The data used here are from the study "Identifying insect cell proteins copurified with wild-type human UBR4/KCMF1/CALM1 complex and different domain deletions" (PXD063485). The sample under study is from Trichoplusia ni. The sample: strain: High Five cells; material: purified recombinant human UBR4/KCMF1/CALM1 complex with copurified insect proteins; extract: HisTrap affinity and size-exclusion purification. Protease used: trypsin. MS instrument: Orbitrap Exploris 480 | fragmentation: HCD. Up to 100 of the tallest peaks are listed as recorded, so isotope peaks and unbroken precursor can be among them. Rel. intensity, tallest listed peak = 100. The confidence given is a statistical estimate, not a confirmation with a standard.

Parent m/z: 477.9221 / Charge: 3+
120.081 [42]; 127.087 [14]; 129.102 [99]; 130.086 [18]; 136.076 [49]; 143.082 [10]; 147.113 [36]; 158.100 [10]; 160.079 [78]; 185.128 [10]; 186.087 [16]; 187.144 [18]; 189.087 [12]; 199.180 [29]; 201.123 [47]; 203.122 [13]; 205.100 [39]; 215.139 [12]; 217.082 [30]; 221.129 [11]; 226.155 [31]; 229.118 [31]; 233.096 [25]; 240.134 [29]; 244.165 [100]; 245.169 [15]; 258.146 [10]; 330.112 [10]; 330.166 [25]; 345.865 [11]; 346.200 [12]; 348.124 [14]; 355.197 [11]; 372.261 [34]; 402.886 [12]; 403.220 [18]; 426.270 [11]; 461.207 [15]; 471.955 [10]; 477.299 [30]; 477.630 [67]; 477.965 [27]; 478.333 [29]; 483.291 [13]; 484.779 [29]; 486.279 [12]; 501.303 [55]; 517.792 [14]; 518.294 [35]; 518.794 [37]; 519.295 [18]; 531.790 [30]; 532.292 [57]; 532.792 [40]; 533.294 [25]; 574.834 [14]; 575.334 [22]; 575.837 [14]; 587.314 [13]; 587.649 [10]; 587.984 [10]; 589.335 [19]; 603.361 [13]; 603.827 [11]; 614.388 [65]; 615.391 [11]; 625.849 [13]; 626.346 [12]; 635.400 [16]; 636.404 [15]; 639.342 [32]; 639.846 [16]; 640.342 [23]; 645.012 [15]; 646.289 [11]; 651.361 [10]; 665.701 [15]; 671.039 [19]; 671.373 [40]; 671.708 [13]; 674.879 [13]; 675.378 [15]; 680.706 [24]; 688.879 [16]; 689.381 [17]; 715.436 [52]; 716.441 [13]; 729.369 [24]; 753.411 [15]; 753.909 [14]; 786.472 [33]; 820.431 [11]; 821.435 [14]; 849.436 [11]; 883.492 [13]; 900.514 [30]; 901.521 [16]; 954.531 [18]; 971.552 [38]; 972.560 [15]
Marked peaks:
mz,ion
147.11,y1 +K
244.17,y2 +P
372.26,y3 +K
501.30,y4 +E
614.39,y5 +I
715.44,y6 +T
786.47,y7 +A
900.51,y8 +N
971.55,y9 +A
486.28,y9++
233.10,b2 +MT
348.12,b3 +D
461.21,b4 +L
646.29,b6 +AN
129.10,y1-H2O
130.09,y1-NH3
226.16,y2-H2O
483.29,y4-H2O
883.49,y8-NH3
954.53,y9-NH3
330.11,b3-H2O
205.10,a2
330.17,internal TDL
355.20,internal EKP
245.17,y2 M+1
615.39,y5 M+1
716.44,y6 M+1
901.52,y8 M+1
972.56,y9 M+1
First choice: MTDLANATIEKPK
Confidence: confident
Close rivals: none
Monoisotopic mass: 1430.7439 Da
Precursor mass error: +0.4 ppm
Matched intensity: 36%
Cleavages seen: 11 of 12
Source protein: Glucose-induced degradation protein 8 homolog isoform X1 (LOC113502272, A0A7E5WFU8)
Location: 221-233
Species: Trichoplusia ni
Neutral mass: 1430.744 Da
Residues whose order the peaks leave open: M1-T2